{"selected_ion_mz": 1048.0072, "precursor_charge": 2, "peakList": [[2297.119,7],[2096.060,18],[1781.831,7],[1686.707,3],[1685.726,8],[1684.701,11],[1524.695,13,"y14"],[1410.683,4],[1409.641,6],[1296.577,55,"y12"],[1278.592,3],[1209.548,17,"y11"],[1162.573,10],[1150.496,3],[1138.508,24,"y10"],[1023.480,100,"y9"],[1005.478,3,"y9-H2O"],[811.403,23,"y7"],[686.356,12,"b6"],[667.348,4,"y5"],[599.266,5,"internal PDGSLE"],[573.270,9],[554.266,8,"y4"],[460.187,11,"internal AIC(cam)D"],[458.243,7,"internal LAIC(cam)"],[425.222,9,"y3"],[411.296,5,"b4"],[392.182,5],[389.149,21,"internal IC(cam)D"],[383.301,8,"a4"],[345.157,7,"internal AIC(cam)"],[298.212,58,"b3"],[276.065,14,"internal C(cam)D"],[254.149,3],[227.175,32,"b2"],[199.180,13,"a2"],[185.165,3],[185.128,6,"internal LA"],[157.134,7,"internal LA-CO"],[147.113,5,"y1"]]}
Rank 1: LLAIC(cam)DISADPDGSLEFMK - firm
Matched intensity: 82%
Bonds covered: 14 of 18
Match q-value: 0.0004
Protein: Uncharacterized protein (NEMVEDRAFT_v1g235305, A7SDG1)
Precursor neutral mass: 2094.000 Da

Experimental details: The analysed material came from Nematostella vectensis. The sample was digested using trypsin. Instrument for these spectra: Q Exactive. Processing: isotope clusters collapsed and converted to charge 1; other peaks left as measured.